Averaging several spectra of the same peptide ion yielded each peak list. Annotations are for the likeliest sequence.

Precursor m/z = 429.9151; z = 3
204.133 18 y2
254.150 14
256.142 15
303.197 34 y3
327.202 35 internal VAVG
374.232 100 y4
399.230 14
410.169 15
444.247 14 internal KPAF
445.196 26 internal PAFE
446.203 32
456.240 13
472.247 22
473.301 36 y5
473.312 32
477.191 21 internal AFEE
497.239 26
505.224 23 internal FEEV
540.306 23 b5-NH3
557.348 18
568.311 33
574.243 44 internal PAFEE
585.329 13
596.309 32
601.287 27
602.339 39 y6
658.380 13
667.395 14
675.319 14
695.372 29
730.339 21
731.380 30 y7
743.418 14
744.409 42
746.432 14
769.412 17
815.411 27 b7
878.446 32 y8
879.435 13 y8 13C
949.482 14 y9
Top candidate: LKPAFEEVAVGK
Confidence: almost certain
Modified residues: none | Calculated monoisotopic mass: 1286.7234 Da | Residues the ladder does not order: L1-P3, G11-K12

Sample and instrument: The sample was sourced from Zea mays. Fragment ions were generated by CID.